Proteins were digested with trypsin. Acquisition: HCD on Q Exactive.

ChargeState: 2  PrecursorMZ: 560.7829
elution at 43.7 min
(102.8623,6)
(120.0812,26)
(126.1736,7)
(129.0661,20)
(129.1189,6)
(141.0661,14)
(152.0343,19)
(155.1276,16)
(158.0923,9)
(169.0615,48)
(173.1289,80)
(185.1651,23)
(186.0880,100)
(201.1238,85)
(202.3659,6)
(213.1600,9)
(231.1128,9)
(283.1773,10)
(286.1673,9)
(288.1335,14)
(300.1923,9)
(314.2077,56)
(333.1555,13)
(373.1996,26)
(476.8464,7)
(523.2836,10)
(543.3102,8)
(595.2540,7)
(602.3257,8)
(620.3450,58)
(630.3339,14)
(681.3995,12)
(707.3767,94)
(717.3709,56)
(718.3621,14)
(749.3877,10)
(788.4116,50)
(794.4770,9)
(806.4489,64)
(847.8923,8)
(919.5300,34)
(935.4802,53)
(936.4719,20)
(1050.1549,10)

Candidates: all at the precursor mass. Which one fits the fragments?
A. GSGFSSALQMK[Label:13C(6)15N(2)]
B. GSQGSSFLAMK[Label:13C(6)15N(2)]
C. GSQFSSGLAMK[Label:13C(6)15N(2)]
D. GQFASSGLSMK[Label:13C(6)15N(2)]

Selected: D, GQFASSGLSMK[Label:13C(6)15N(2)].

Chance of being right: 99%
Assigned peaks: 186.0880 b2+ | 717.3709 y7+ | 935.4802 y9+ | 788.4116 y8+ | 169.0615 b2-NH3+ | 373.1996 y3+ | 120.0812 imm. F | 155.1276 y1+ | 630.3339 y6+ | 333.1555 b3+ | 158.0923 a2+ | 286.1673 y2+ | 543.3102 y5+